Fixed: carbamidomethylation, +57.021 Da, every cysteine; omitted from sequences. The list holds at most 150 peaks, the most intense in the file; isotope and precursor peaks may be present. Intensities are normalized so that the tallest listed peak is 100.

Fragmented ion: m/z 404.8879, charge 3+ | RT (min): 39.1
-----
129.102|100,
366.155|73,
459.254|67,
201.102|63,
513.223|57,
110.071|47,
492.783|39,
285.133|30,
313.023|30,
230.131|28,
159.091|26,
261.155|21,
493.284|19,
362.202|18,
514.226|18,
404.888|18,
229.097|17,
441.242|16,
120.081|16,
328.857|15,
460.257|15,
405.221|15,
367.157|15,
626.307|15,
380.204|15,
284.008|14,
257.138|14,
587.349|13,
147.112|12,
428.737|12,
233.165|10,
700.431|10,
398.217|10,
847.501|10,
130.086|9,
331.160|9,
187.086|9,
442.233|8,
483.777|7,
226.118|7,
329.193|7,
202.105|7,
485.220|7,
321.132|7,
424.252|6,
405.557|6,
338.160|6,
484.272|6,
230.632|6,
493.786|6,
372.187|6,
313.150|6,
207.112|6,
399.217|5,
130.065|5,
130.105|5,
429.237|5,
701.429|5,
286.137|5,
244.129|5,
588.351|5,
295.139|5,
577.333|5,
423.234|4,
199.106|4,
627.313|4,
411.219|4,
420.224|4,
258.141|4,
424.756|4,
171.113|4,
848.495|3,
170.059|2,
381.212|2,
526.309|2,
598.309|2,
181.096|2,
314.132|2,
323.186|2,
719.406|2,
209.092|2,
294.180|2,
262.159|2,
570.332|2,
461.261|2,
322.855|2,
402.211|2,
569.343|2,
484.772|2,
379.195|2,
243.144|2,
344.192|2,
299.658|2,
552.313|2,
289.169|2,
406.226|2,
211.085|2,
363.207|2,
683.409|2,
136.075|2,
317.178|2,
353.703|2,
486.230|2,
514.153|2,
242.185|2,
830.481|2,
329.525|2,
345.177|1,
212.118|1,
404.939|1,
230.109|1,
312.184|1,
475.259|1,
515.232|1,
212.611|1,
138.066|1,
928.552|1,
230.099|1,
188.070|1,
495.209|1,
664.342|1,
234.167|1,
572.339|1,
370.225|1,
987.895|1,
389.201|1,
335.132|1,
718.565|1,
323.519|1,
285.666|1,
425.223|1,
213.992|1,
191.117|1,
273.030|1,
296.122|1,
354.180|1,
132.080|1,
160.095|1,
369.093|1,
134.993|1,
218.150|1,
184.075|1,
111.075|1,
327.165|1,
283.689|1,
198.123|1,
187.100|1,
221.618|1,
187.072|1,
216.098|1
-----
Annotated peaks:
147.11: y1
261.16: y2
362.20: y3
459.25: y4
230.13: y4^2
587.35: y5
294.18: y5^2
700.43: y6
847.50: y7
424.25: y7^2
492.78: y8^2
328.86: y8^3
229.10: b1
366.16: b2
513.22: b3
626.31: b4
129.10: y1-H2O
130.09: y1-NH3
243.14: y2-H2O
244.13: y2-NH3
344.19: y3-H2O
345.18: y3-NH3
441.24: y4-H2O
442.23: y4-NH3
221.62: y4-NH3^2
569.34: y5-H2O
285.67: y5-NH3^2
683.41: y6-NH3
830.48: y7-NH3
483.78: y8-H2O^2
484.27: y8-NH3^2
495.21: b3-H2O
201.10: a1
338.16: a2
598.31: a4
404.89: prec^3
171.11: int. PT-CO
181.10: int. PT-H2O
199.11: int. PT
216.10: int. TN
242.19: int. IK
257.14: int. HF-CO
285.13: int. HF
295.14: int. PTN-H2O
313.15: int. PTN
398.22: int. HFI
526.31: int. HFIK
110.07: imm. H
120.08: imm. F
159.09: imm. W
111.08: imm. H iso1
130.11: y1-H2O iso1
160.10: imm. W iso1
202.11: a1 iso1
230.10: b1 iso1
230.63: y4^2 iso1
258.14: int. HF-CO iso1
262.16: y2 iso1
286.14: int. HF iso1
329.19: y8^3 iso1
329.53: y8^3 iso2
363.21: y3 iso1
367.16: b2 iso1
399.22: int. HFI iso1
405.22: prec^3 iso1
405.56: prec^3 iso2
424.76: y7^2 iso1
460.26: y4 iso1
461.26: y4 iso2
484.77: y8-NH3^2 iso1
493.28: y8^2 iso1
493.79: y8^2 iso2
514.23: b3 iso1
515.23: b3 iso2
588.35: y5 iso1
627.31: b4 iso1
701.43: y6 iso1
Candidates:
1. [Acetyl]-WHFIKPTNK | 99%
Modifications: acetylation on the N-terminus | Molecular formula: C59H85N15O13 | Monoisotopic mass: 1211.6451 Da | Error: -2.7 ppm | Share of listed intensity explained: 81% | Bonds covered: 8 of 8 | Observed mass: 1211.642 Da | Order not fixed by the main ion series: none

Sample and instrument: Organism(s): Homo sapiens. Protein digestion was performed with trypsin. The fragments were produced by HCD.